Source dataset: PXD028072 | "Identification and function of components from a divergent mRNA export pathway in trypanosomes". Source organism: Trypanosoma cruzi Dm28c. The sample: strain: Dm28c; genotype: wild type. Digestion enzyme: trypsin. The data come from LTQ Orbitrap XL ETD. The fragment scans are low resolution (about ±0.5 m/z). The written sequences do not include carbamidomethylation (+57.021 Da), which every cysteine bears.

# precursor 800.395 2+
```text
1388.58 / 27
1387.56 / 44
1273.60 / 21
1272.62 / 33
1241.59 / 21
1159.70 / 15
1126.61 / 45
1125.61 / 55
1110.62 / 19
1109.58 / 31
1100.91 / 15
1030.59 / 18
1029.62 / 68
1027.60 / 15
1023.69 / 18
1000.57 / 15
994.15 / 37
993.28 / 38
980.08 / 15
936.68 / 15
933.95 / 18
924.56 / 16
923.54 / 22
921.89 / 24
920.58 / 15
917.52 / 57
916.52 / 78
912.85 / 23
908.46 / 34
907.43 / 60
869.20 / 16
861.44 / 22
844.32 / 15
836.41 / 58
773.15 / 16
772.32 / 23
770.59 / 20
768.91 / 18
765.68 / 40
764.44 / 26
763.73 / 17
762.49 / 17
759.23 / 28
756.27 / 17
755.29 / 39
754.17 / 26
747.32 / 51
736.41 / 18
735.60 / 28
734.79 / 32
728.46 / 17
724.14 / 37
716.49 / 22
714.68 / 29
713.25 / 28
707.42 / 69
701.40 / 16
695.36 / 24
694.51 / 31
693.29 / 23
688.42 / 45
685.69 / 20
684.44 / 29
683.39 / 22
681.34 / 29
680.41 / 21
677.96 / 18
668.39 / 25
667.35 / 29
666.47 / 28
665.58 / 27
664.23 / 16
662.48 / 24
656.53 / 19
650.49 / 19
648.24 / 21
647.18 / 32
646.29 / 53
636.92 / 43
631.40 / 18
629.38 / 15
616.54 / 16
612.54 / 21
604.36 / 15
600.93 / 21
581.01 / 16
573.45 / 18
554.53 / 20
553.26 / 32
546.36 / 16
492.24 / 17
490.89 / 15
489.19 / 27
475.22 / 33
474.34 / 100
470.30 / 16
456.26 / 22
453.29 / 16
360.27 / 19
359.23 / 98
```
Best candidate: EVVNELLDDVDPSR
Estimated confidence: 99%
Other candidates: none
Modified residues: none | Elemental formula: C67H110N18O27 | Calculated mass: 1598.7788 Da | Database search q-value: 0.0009 | From protein: Cytochrome c oxidase subunit IV (TCDM_05015, V5BF65) | Residues: 256-269 | Taxon: Trypanosoma cruzi | Order taken from the database: E1-V3, N4-E5, L7-D8, P12-R14
Fragment annotation: 359.23 (y3), 360.27 (y3 M+1), 456.26 (y4-H2O), 474.34 (y4), 475.22 (y4 M+1), 553.26 (b5-H2O), 573.45 (y5), 636.92 (y11 2+), 656.53 (a6), 666.47 (b6-H2O), 667.35 (b6-NH3), 684.44 (b6), 688.42 (y6), 916.52 (y8), 917.52 (y8 M+1), 1027.60 (b9), 1029.62 (y9), 1030.59 (y9 M+1), 1241.59 (b11), 1272.62 (y11), 1273.60 (y11 M+1)